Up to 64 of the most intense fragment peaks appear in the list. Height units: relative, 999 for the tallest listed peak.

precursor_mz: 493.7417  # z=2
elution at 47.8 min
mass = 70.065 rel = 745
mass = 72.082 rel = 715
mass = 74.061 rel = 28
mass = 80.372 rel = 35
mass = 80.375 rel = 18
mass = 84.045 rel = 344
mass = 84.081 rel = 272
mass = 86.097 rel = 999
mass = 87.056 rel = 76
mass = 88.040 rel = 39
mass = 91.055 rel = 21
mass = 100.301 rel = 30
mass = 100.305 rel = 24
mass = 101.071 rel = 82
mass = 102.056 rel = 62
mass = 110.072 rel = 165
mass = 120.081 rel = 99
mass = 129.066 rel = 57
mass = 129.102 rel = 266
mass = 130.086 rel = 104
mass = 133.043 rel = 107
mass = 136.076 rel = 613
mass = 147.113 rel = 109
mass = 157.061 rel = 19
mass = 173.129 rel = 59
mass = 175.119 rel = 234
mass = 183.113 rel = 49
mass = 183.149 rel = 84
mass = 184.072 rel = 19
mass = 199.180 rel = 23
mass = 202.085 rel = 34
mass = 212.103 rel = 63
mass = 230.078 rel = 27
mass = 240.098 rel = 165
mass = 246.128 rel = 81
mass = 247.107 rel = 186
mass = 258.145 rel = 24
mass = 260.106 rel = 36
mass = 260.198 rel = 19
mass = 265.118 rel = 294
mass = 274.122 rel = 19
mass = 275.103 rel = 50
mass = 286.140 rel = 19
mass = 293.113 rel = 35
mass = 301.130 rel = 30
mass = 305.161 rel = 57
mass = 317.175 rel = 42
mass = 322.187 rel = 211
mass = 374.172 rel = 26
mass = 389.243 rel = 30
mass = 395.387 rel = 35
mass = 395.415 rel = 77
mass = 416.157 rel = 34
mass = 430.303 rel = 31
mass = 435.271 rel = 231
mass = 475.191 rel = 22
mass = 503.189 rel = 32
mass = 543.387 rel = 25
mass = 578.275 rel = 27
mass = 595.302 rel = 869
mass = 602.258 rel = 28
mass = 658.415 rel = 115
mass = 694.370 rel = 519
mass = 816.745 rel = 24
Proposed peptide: EYVC[Carbamidomethyl]IFR - 99%
Mods: carbamidomethylation on C4
Formula: C45H67N11O12S
Calculated mass: 985.4691 Da
Mass error: -0.3 ppm
Matched intensity: 62%
Cleavages seen: 5 of 6
Order not fixed by the main ion series: E1-Y2
Explained peaks: imm V (72.082) | imm E-H2O (84.045) | imm L/I (86.097) | a1 (102.056) | imm F (120.081) | imm C(cam) (133.043) | imm Y (136.076) | y1 (175.119) | C[Carbamidomethyl]I-CO internal (246.128) | VC[Carbamidomethyl] internal (260.106) | a2 (265.118) | C[Carbamidomethyl]I internal (274.122) | b2-H2O (275.103) | b2 (293.113) | y2-NH3 (305.161) | y2 (322.187) | b3-H2O (374.172) | y3 (435.271) | y4-NH3 (578.275) | y4 (595.302) | y5 (694.370)

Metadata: Species sampled: Schistosoma mansoni. Experimental condition: material: esophageal fragment; time: adult, 45 days after mouse infection. Protein cleavage by trypsin.